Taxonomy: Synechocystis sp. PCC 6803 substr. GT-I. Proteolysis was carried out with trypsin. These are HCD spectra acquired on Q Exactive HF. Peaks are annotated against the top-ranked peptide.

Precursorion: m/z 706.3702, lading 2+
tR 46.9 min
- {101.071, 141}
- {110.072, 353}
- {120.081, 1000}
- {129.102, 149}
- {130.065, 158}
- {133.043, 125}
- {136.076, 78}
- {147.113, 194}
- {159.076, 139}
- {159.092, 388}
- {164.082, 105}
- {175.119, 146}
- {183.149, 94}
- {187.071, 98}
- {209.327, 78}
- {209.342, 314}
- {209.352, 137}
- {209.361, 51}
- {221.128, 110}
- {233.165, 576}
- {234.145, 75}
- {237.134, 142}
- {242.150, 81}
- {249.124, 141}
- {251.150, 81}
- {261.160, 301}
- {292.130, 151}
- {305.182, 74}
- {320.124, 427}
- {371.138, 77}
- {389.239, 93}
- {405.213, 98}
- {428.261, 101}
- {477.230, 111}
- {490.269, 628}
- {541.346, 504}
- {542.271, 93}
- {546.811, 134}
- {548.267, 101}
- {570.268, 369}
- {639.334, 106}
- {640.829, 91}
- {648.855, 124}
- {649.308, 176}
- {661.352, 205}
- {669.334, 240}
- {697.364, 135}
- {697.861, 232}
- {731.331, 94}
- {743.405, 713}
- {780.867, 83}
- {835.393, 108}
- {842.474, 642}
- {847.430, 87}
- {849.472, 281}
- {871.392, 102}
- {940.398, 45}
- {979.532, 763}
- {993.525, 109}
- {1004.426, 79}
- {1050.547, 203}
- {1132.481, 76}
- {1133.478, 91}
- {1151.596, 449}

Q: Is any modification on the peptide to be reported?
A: Yes. Reportable: deamidation on N1.

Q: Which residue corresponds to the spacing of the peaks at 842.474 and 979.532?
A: The spacing of 137.058 matches histidine (H), whose residue mass is 137.059.

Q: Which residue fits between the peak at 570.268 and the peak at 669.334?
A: The observed gap, 99.066, agrees with the residue mass of valine (V), 99.068.

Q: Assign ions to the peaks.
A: 110.072 -> Imm-H | 120.081 -> Imm-F | 175.119 -> y1+ | 233.165 -> internal-FI-CO | 237.134 -> internal-HV | 251.150 -> internal-IH | 261.160 -> internal-FI | 292.130 -> a3+ | 320.124 -> b3+ | 428.261 -> y4+ | 490.269 -> y9++ | 541.346 -> y5+ | 542.271 -> a5+ | 546.811 -> y10++ | 570.268 -> b5+ | 648.855 -> y12++ | 669.334 -> b6+ | 697.364 -> precursor-H2O++ | 697.861 -> precursor-NH3++ | 743.405 -> y7+ | 842.474 -> y8+ | 871.392 -> b8+ | 979.532 -> y9+

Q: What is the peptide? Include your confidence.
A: N(deam)GFIHVSDLGPVR
Chance of being right: 99%
Other possibilities: none found

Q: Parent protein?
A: Ribonuclease E (rne, P72656), residues 62 to 74.